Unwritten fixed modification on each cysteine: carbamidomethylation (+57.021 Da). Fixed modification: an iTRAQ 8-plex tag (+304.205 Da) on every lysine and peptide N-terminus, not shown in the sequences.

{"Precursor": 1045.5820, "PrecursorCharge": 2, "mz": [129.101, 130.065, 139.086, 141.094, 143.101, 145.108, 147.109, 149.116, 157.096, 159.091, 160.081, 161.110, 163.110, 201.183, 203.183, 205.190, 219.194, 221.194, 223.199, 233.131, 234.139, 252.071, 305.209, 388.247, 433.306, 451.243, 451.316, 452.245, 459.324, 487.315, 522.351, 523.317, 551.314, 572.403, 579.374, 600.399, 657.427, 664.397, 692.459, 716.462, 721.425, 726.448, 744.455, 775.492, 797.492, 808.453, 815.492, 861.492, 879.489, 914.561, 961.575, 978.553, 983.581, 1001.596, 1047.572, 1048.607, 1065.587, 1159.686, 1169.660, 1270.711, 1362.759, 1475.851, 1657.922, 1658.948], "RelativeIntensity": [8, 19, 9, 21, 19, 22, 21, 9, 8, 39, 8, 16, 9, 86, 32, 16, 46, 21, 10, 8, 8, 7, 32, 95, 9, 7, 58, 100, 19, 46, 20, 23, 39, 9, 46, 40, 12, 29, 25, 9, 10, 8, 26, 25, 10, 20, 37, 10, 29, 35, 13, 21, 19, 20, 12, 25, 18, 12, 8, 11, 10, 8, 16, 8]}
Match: M[Oxidation]VLGSAVSWM[Oxidation]LGAK - 0.99
Formula: C79[13C]14H156N22[15N]2O25S2
Error: -1.5 ppm
Matched intensity: 54%
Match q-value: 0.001
Source protein: EF-hand domain-containing protein (PHATRDRAFT_49120, B7G9J8)
Protein positions: 68-81
Species: Phaeodactylum tricornutum
Residues whose order the peaks leave open: W9-M10
Peak identities: y1 +K (451.32) | y2 +A (522.35) | y3 +G (579.37) | y4 +L (692.46) | b1 +M[Oxidation] (452.25) | b2 +V (551.31) | b3 +L (664.40) | b4 +G (721.43) | b5 +S (808.45) | b6 +A (879.49) | b7 +V (978.55) | b8 +S (1065.59) | y1-18 (433.31) | y5-64 (775.49) | y6-64 (961.58) | y7-64 (1048.61) | y11-64 (1362.76) | y12-64 (1475.85) | b2-64 (487.32) | b3-64 (600.40) | b5-64 (744.46) | b6-64 (815.49) | b7-64 (914.56) | b8-18 (1047.57) | a2 (523.32) | immonium W (159.09) | whole tag (305.21)

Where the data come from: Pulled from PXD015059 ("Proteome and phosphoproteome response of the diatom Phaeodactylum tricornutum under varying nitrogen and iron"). The specimen is from Phaeodactylum tricornutum. Experimental condition: material: cells. The peptides result from digestion with trypsin. Instrument of acquisition: LTQ Orbitrap Velos.